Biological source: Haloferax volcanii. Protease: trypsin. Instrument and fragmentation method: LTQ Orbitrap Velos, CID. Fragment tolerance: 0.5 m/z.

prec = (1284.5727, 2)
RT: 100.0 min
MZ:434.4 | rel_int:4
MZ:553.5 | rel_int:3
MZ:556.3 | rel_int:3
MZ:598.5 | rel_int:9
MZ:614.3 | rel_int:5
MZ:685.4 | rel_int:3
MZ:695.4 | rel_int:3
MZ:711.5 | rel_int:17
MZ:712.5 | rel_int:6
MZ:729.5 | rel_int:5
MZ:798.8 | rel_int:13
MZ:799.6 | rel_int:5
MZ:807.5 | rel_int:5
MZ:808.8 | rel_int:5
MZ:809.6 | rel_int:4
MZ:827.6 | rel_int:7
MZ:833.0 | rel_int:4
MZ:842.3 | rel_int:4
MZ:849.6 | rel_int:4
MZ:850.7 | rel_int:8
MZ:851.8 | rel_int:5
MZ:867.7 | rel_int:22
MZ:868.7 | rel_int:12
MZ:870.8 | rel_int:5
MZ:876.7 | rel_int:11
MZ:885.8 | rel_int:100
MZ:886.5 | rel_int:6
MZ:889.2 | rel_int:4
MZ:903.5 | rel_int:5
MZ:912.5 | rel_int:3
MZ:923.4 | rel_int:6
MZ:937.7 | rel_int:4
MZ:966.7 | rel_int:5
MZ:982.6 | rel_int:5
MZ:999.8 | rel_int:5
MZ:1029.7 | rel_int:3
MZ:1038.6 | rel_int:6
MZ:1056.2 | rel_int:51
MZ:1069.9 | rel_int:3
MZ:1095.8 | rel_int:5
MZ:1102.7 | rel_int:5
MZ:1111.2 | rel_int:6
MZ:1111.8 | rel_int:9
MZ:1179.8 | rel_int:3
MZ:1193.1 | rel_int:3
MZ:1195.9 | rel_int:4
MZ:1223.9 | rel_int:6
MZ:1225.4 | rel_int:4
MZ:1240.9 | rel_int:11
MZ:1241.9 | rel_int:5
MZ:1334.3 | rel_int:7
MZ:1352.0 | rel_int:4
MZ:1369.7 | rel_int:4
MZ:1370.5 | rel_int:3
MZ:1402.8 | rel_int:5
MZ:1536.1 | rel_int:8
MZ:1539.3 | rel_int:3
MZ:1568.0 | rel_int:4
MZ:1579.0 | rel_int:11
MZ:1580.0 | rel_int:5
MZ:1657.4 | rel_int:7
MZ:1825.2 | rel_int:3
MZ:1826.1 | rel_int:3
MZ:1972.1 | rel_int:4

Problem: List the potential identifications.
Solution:
- [+42.0106]-SAEEPQDSSPEEEEDLRYFIR (confidence 0.99)

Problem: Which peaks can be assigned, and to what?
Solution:
y4 598.5
y6 867.7
y7 982.6
y8 1111.8
y9 1240.9
y10 1369.7
y12^2+ 798.8
y13^2+ 842.3
y14^2+ 885.8
b5 556.3
b8 886.5
y6-H2O 849.6
y6-NH3 850.7
y9-NH3 1223.9
y12-NH3 1579.0
y14-H2O^2+ 876.7
y6 isotope 868.7
y9 isotope 1241.9
y12-NH3 isotope 1580.0